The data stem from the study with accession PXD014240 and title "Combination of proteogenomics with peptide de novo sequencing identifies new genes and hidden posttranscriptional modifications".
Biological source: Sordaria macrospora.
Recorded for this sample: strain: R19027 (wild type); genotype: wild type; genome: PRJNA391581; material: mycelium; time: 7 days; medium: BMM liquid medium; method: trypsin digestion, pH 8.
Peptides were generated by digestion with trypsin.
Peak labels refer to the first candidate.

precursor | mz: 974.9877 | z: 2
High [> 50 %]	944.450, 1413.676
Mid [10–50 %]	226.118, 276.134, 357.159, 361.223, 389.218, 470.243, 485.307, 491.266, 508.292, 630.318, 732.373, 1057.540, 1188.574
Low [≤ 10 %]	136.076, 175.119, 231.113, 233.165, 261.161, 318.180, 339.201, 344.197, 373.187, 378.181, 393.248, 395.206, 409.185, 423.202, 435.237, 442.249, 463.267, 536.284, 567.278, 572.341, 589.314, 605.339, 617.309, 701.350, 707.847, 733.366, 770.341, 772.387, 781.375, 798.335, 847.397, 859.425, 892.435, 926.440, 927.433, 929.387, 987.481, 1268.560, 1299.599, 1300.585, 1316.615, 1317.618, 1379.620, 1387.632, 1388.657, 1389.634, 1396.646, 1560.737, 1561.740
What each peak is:
y5: 485.307
y6: 572.341
y7: 732.373
y8: 847.397
y9: 944.450
y10: 1057.540
y11: 1188.574
y12: 1316.615
y13: 1413.676
y14: 1560.737
b3: 276.134
b4: 389.218
b5: 536.284
b8: 892.435
b14: 1561.740
y9-H2O: 926.440
y9-NH3: 927.433
y12-NH3: 1299.599
y13-NH3: 1396.646
a4: 361.223
a5: 508.292
PQ internal: 226.118
FL-CO internal: 233.165
FL internal: 261.161
PAGL internal: 339.201
PQM internal: 357.159
FPQ internal: 373.187
PQMI internal: 470.243
y12 isotope: 1317.618
Interpretation: GAFLFPQMIPDC[+57.0215]SPAGLK [very strong, 99%]
Molecular formula: C89H137N21O24S2
Monoisotopic mass: 1947.9587 Da
Cleavages seen: 12 of 17